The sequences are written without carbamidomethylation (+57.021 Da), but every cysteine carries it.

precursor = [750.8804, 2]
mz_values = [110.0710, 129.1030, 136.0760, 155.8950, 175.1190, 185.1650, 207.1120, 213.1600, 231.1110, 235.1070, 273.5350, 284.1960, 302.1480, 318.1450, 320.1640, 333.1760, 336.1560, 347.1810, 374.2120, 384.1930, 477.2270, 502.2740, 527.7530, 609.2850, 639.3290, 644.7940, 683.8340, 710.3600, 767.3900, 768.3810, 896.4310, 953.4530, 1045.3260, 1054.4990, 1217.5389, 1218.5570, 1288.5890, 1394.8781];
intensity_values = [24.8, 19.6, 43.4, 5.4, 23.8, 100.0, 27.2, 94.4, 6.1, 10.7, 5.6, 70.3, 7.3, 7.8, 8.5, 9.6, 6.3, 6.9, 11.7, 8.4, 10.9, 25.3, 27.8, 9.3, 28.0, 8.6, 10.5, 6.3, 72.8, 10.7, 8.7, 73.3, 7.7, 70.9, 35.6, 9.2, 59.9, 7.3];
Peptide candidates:
#1 IVAYTGEGAHQAQR (prob. 99%)
Modified residues: none
Theoretical neutral mass: 1499.7481 Da
Error: -1.2 ppm
Share of listed intensity explained: 85%
Bond coverage: 11 of 13
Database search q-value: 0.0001
From protein: Alanine--tRNA ligase (ALA1, Q7SHP9)
Taxon: Neurospora crassa
Neutral mass: 1499.746 Da
Annotated peaks: y1 (175.12), y3 (374.21), y4 (502.27), y5 (639.33), y6 (710.36), y7 (767.39), y7^2 (384.19), y8 (896.43), y9 (953.45), y9^2 (477.23), y10 (1054.50), y10^2 (527.75), y11^2 (609.29), y12 (1288.59), y12^2 (644.79), b2 (213.16), b3 (284.20), a2 (185.17), int(AY-28) (207.11), int(AY) (235.11), int(AYT-18) (318.15), int(AYT) (336.16), imm. H (110.07), imm. Y (136.08)

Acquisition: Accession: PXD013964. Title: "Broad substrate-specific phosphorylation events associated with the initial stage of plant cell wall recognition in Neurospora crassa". Taxon: Neurospora crassa. Sample conditions: strain: FGSC 2489; genotype: wild type; medium: Vogel's salts, pre-grown on 2% sucrose; treatment: glucomannodextrins; dose: 2 mM; time: 2 minute. The protein sample was treated with trypsin for digestion. Instrument | Q Exactive.